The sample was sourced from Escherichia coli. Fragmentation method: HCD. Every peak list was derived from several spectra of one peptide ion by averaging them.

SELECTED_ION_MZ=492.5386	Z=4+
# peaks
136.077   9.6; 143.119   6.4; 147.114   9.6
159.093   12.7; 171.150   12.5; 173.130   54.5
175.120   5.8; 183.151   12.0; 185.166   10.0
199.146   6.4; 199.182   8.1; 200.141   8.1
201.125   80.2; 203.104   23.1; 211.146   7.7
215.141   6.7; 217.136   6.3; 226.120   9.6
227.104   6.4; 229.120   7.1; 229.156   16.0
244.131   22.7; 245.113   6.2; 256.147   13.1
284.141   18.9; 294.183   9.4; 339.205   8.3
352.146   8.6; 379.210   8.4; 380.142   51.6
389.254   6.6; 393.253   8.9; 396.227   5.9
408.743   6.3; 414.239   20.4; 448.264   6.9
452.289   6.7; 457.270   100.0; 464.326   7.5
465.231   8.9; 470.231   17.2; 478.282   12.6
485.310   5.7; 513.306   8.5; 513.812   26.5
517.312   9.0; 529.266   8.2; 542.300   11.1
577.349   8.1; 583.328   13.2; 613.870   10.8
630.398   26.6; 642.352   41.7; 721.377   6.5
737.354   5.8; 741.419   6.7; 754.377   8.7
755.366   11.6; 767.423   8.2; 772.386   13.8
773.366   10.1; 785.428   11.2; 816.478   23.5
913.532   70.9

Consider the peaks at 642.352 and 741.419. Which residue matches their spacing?
The spacing comes out at 99.067. That corresponds to valine (V), residue mass 99.068.

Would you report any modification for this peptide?
The answer is no.

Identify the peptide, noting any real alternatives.
DLKLDGVSLLPWLQNKK
Certainty: secure

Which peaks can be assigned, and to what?
y7++ at 457.270 | a2 at 201.125 | y7 at 913.532 | b6 at 642.352 | y5 at 630.398 | y8++ at 513.812 | y6 at 816.478 | int(GVS) at 244.131 | int(KLDG) at 414.239 | int(PW) at 284.141 | int(PW-CO) at 256.147 | imm(W) at 159.093 | int(LP-CO) at 183.151 | y10++ at 613.870 | int(GVS-H2O) at 226.120 | y1 at 147.114 | y4 at 517.312 | b3-H2O at 339.205 | int(PWLQNK) at 767.423 | int(LP) at 211.146 | b2 at 229.120 | b7 at 741.419 | b4-H2O at 452.289 | y3 at 389.254 | y6++ at 408.743